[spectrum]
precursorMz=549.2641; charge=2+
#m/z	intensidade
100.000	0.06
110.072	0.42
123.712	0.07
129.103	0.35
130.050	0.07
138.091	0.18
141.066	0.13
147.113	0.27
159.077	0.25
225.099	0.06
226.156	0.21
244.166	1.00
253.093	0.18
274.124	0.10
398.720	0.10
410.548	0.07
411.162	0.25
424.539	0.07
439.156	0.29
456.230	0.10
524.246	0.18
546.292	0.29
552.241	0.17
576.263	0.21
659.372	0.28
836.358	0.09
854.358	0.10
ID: GEDHISNTPK
Confidence: 0.99
Also possible: none close
Mods: none | Molecular formula: C45H72N14O18 | Calculated mass: 1096.5149 Da | Intensity explained: 83% | Backbone bonds with an ion: 6 of 9 | From protein: Glutamate--tRNA ligase (gltX, P22250) | Stretches of unproven order: G1-E2, S6-T8
Matched peaks: y2 at 244.166, imm H at 110.072, y1-H2O at 129.103, y5 at 546.292, b4 at 439.156, y6 at 659.372, y1 at 147.113, a2 at 159.077, a4 at 411.162, y2-H2O at 226.156, internal DH at 253.093, a5 at 524.246, b5 at 552.241, y7^2 at 398.720, y8^2 at 456.230, b8 at 854.358, b8-H2O at 836.358, internal DH-CO at 225.099

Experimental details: In terms of species, the sample is from Bacillus subtilis subsp. subtilis str. 168. Sample conditions: strain: 168. Proteins were digested with trypsin. The data come from Q Exactive.